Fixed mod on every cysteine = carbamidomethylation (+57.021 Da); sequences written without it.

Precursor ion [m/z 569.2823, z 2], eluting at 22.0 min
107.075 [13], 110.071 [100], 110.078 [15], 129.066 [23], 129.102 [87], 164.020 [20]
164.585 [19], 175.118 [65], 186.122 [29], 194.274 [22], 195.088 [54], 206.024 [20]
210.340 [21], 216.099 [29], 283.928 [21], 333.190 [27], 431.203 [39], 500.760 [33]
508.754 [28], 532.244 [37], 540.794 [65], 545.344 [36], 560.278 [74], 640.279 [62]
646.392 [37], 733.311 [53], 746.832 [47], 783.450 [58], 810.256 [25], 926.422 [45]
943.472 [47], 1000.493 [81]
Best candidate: HGCHTVIASR [very high, 99%]
PTMs: only the fixed ones
Molecular formula: C46H76N18O14S
Theoretical neutral mass: 1136.5509 Da
Mass error: -0.8 ppm
Explained intensity: 46%
Protein's organism: Homo sapiens
Measured neutral mass: 1136.550 Da
Fragment annotation:
* 110.071 = imm H
* 175.118 = y1
* 195.088 = b2
* 333.190 = y3
* 500.760 = y9++
* 545.344 = y5
* 560.278 = p-H2O++
* 646.392 = y6
* 783.450 = y7
* 943.472 = y8
* 1000.493 = y9

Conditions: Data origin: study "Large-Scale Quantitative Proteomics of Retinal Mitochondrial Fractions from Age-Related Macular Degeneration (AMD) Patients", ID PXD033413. The biological material was derived from Homo sapiens. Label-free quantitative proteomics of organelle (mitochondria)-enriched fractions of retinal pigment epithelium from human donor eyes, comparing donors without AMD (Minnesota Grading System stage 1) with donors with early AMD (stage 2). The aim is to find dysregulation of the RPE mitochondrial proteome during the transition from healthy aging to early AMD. Proteolytic enzyme: trypsin. Source instrument: Orbitrap Fusion Lumos.